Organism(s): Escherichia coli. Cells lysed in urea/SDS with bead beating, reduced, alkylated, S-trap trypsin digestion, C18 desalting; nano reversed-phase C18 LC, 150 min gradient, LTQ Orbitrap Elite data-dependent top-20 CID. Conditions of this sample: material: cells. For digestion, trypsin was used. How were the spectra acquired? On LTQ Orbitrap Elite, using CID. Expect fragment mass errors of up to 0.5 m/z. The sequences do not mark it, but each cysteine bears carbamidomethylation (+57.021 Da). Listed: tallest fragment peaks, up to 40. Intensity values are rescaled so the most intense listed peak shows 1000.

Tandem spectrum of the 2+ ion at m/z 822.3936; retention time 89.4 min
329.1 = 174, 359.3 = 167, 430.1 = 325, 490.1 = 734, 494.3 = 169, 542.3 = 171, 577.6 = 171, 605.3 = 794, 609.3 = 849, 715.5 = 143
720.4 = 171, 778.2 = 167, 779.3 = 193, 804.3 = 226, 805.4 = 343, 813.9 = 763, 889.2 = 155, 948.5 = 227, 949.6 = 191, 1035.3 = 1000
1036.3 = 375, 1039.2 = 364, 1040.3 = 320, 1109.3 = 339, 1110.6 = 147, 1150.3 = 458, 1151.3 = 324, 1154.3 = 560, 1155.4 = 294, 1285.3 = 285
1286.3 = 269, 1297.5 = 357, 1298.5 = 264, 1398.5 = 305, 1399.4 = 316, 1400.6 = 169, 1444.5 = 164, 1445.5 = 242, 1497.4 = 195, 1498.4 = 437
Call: KAFFDSNNDDMLVK, probability 0.99
Formula: C72H110N18O24S
Theoretical neutral mass: 1642.7661 Da
Error: +4.0 ppm
Explained intensity: 67%
Bond coverage: 11 of 13
Taxon: Escherichia coli
Fragment annotation: [(329.1, "b3-H2O+"), (359.3, "y3+"), (490.1, "y4+"), (494.3, "b4+"), (577.6, "b10++"), (605.3, "y5+"), (609.3, "b5+"), (720.4, "y6+"), (948.5, "y8+"), (1035.3, "y9+"), (1036.3, "y9+ 13C"), (1039.2, "b9+"), (1150.3, "y10+"), (1151.3, "y10+ 13C"), (1154.3, "b10+"), (1155.4, "b10+ 13C"), (1285.3, "b11+"), (1286.3, "b11+ 13C"), (1297.5, "y11+"), (1298.5, "y11+ 13C"), (1398.5, "b12+"), (1399.4, "b12+ 13C"), (1444.5, "y12+"), (1497.4, "b13+")]